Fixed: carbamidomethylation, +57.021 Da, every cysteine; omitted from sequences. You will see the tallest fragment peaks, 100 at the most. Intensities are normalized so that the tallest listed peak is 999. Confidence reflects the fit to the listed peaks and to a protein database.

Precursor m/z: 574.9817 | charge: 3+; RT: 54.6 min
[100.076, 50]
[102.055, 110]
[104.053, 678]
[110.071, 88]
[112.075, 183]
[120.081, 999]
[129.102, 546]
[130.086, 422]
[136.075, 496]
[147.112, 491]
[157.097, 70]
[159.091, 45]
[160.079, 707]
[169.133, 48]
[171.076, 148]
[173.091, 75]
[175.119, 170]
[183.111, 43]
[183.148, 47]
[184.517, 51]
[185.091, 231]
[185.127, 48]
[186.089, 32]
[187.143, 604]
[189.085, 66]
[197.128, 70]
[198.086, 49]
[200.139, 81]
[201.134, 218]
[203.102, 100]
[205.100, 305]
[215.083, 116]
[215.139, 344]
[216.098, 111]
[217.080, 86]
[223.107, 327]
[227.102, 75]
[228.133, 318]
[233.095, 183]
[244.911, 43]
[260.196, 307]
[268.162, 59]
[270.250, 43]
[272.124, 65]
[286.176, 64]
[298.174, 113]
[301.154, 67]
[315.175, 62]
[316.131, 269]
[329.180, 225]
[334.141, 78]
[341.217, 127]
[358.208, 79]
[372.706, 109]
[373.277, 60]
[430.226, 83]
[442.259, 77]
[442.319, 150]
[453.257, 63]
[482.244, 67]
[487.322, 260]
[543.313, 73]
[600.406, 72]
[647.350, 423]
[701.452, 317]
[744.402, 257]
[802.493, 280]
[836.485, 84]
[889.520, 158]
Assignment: MTTLATNTSTTINIIK
Posterior probability: 0.99
Modifications: none; Chemical formula: C73H131N19O26S; Mass error: -0.0 ppm; Matched intensity: 43%; Bond coverage: 9 of 15; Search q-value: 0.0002
Identified fragments: 147.112 [y1] | 260.196 [y2] | 373.277 [y3] | 187.143 [y3^2] | 487.322 [y4] | 600.406 [y5] | 701.452 [y6] | 802.493 [y7] | 233.095 [b2] | 334.141 [b3] | 129.102 [y1-18] | 130.086 [y1-17] | 215.083 [b2-18] | 316.131 [b3-18] | 205.100 [a2] | 268.162 [int TLA-18] | 286.176 [int TLA] | 329.180 [int TIN] | 341.217 [int INI] | 430.226 [int TTIN] | 104.053 [imm M]

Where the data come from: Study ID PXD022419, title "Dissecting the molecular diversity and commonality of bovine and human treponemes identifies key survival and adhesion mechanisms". Sample conditions: material: cell pellet. Protein cleavage by trypsin. Measurements were performed with Q Exactive as the instrument.